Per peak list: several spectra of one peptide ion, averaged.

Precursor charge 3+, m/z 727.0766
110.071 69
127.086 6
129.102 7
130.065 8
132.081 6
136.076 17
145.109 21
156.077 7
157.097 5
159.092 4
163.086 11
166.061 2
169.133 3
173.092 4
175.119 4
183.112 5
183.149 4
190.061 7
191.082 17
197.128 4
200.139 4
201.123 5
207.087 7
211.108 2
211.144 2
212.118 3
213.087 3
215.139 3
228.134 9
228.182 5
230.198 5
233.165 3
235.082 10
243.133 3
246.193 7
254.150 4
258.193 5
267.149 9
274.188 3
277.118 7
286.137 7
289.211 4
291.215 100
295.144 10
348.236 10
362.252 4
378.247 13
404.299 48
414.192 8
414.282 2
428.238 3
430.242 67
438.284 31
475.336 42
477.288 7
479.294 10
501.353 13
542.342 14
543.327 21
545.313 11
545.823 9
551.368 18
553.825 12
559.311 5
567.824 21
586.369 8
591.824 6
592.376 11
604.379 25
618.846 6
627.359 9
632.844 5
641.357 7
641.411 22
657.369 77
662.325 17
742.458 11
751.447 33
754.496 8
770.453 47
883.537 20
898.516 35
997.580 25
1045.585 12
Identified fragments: 291.215 = y1, 404.299 = y2, 475.336 = y3, 604.379 = y4, 751.447 = y5, 898.516 = y6, 1045.585 = y7, 591.824 = y8(2+), 258.193 = b1, 430.242 = b3, 543.327 = b4, 657.369 = b5, 770.453 = b6, 883.537 = b7, 997.580 = b8, 567.824 = b9(2+), 641.357 = b10(2+), 274.188 = y1-17, 586.369 = y4-18, 559.311 = b9-17(2+), 632.844 = b10-17(2+), 230.198 = a1, 742.458 = a6, 200.139 = internal IN-28, 228.134 = internal IN, 267.149 = internal FF-28, 277.118 = internal FE, 286.137 = internal GDI, 295.144 = internal FF, 110.071 = imm H, 145.109 = intact tag
Proposed peptide: [iTRAQ4plex]-LGDINLLNHFFFEALK[iTRAQ4plex] (high)
Intensity explained: 65%; Bond coverage: 14 of 15; Residues the ladder does not order: G2-D3

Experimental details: The sample is from Plasmodium falciparum. The fragments were produced by HCD.